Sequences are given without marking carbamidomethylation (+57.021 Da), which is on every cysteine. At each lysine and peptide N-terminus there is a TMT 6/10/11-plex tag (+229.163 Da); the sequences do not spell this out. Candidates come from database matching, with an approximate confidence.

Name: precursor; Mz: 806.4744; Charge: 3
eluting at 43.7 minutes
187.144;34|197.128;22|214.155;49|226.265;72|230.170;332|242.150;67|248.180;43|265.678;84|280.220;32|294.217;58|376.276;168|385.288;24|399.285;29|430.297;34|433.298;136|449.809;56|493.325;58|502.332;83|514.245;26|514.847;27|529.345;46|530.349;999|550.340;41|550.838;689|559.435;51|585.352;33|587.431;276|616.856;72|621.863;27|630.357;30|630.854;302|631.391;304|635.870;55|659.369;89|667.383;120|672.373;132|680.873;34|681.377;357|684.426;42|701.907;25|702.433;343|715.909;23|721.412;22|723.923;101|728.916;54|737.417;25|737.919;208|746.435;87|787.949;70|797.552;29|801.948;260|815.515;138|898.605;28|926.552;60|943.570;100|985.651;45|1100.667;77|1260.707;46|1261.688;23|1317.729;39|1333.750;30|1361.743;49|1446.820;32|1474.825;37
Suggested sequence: KPLTSN(+0.98)CTIQIATPGK
Reliability: 0.99
Theoretical neutral mass: 2416.3968 Da
Explained intensity: 82%
Protein match: WD repeat-containing protein 43 (WDR43, Q15061)
Neutral mass: 2416.401 Da
Order not shown by the fragments: P2-L3
Ion assignments:
- int(IQ-CO), 214.155
- intact tag, 230.170
- int(IQ), 242.150
- y3(2+), 265.678
- b1(2+), 294.217
- y1, 376.276
- b3(2+), 399.285
- y2, 433.298
- b4(2+), 449.809
- b5(2+), 493.325
- y3, 530.349
- b6(2+), 550.838
- a1, 559.435
- b1, 587.431
- b7(2+), 630.854
- y4, 631.391
- y10(2+), 659.369
- b8-H2O(2+), 672.373
- b8(2+), 681.377
- y5-H2O, 684.426
- y5, 702.433
- b9-H2O(2+), 728.916
- b9(2+), 737.919
- b10(2+), 801.948
- y6, 815.515
- b4, 898.605
- y7-NH3, 926.552
- y7, 943.570
- b5, 985.651
- b6, 1100.667
- b7, 1260.707
- y10, 1317.729
- a8, 1333.750
- b8, 1361.743
- b9, 1474.825

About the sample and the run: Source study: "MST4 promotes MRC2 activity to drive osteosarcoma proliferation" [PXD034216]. Species sampled: Homo sapiens. Cell pellets lysed in SDT buffer, FASP trypsin digestion, TMT 6-plex labelling, high-pH reverse-phase fractionation, nanoLC C18 separation, Orbitrap data-dependent top10 HCD acquisition in positive mode. Sample conditions: strain: SaOS-2; material: osteosarcoma cells; tmt mix: MST4 overexpression and empty vector control, three replicates each. For digestion, trypsin was used. Mass spectrometer Orbitrap Fusion, fragmentation HCD.